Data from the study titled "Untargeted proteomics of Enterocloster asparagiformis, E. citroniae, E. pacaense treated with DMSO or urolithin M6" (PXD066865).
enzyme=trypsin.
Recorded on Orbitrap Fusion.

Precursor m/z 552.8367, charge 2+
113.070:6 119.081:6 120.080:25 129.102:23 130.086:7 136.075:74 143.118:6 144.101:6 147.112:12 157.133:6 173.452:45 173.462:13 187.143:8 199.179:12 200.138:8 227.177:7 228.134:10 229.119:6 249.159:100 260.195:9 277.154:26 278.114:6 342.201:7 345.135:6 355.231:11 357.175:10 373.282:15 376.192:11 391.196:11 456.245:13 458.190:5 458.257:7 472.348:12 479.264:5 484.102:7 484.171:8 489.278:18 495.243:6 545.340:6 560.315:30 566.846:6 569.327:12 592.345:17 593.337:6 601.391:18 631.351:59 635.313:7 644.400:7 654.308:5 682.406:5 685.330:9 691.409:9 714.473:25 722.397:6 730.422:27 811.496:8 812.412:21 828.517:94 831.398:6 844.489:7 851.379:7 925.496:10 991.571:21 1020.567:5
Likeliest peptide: LYNLEVLLK
Conf.: very strong, 99%
Other contenders: nothing close
Mods: none | Chemical formula: C53H89N11O14 | Calculated monoisotopic mass: 1103.6590 Da | Precursor error: -0.2 ppm | Protein match: HMGL-like protein (CLOSTASPAR_01051, C0CVP8) | Protein positions: 248-256 | Taxon: [Clostridium] asparagiforme | Neutral mass: 1103.659 Da | Residues the ladder does not order: none
Fragment annotation:
* 147.112 = y1
* 260.195 = y2
* 373.282 = y3
* 472.348 = y4
* 601.391 = y5
* 714.473 = y6
* 828.517 = y7
* 991.571 = y8
* 277.154 = b2
* 391.196 = b3
* 129.102 = y1-H2O
* 130.086 = y1-NH3
* 811.496 = y7-NH3
* 249.159 = a2
* 199.179 = LL-CO internal
* 200.138 = NL-CO internal
* 227.177 = LL internal
* 228.134 = NL internal
* 229.119 = EV internal
* 278.114 = YN internal
* 342.201 = LEV internal
* 357.175 = NLE internal
* 456.245 = NLEV internal
* 136.075 = imm. Y